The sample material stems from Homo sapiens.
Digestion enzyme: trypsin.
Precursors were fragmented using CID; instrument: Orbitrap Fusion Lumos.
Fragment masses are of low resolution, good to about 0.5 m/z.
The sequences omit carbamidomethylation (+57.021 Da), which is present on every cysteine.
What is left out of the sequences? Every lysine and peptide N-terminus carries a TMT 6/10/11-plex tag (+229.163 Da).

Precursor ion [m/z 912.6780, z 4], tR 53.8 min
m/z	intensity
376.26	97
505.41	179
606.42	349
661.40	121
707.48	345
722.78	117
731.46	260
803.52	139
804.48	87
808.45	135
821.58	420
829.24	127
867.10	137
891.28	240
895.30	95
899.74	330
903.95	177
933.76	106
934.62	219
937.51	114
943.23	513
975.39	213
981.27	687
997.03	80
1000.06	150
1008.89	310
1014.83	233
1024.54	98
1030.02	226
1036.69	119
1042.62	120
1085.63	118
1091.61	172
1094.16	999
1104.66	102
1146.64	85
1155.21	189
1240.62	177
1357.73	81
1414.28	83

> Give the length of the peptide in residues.
Residue count: 28.

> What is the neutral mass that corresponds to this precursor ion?
The expression (m/z − 1.00728) × 4 evaluates to 3646.683 Da.

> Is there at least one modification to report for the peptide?
No, none.

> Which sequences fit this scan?
AACEFSETDVTNTEHHQPSNNDLNTTEK (secure)

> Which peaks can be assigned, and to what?
376.26 -> y1, 505.41 -> y2, 606.42 -> y3, 661.40 -> b4, 707.48 -> y4, 731.46 -> y11^2, 803.52 -> y5-H2O or y19^3, 808.45 -> b5, 821.58 -> y5, 829.24 -> b20^3, 867.10 -> b21^3, 934.62 -> y6, 943.23 -> b23^3, 981.27 -> b24^3, 997.03 -> y15^2, 1014.83 -> b25^3, 1024.54 -> b7, 1030.02 -> b16^2, 1091.61 -> b27^3, 1094.16 -> b17^2, 1104.66 -> y17^2, 1155.21 -> y18^2, 1240.62 -> b9, 1357.73 -> b22^2, 1414.28 -> b23^2

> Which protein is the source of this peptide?
Breast cancer type 1 susceptibility protein (BRCA1, P38398), residues 224 to 251.

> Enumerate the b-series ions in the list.
b4, b5, b7, b9, b16, b17, b20, b21, b22, b23, b24, b25 and b27.